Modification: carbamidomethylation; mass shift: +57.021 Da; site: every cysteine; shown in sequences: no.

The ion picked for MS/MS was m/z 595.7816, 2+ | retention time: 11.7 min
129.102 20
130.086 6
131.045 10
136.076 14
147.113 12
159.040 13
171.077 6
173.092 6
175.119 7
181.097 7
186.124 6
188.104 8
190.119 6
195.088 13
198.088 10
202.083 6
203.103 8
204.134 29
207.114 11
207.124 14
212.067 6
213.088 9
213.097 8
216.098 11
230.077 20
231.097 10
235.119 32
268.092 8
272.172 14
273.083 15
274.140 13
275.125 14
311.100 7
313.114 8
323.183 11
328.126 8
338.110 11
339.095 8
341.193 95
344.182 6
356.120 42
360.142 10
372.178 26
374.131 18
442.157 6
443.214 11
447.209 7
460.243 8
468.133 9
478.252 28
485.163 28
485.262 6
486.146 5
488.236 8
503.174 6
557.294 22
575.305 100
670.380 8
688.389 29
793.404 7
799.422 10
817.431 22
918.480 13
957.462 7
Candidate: [Carbamyl]-DNTELPHHGK
Estimated confidence: firm, 99%
Monoisotopic mass: 1189.5476 Da; Mass error: +0.9 ppm; Matched intensity: 72%; Backbone bonds with an ion: 9 of 9; Protein match: Phosphatidylinositol 3,4,5-trisphosphate 5-phosphatase 1 (INPP5D, Q92835); Taxon: Homo sapiens
Fragment ions:
- 129.102: y1-H2O
- 130.086: y1-NH3
- 131.045: a1
- 147.113: y1
- 159.040: b1
- 186.124: y2-H2O
- 188.104: internal-NT-CO
- 195.088: internal-HG
- 198.088: internal-NT-H2O
- 203.103: internal-TE-CO
- 204.134: y2
- 207.124: internal-PH-CO
- 213.088: internal-TE-H2O
- 216.098: internal-NT
- 231.097: internal-TE
- 235.119: internal-PH
- 273.083: b2
- 275.125: internal-HH
- 323.183: y3-H2O
- 341.193: y3
- 344.182: internal-TEL
- 356.120: b3-H2O
- 372.178: internal-PHH
- 374.131: b3
- 460.243: y4-H2O
- 478.252: y4
- 485.163: b4-H2O
- 485.262: internal-LPHH
- 486.146: b4-NH3
- 503.174: b4
- 575.305: y5
- 688.389: y6
- 799.422: y7-H2O
- 817.431: y7
- 918.480: y8

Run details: The sample under study is from Homo sapiens. Recorded for this sample: clinical group: histologically normal; time: adult; material: monocytes; extract: basic reversed-phase peptide fractionation; method: basic reversed-phase fractionation, LTQ Orbitrap Elite; fraction: 08. The proteins had been digested by trypsin. Spectra were acquired by HCD fragmentation.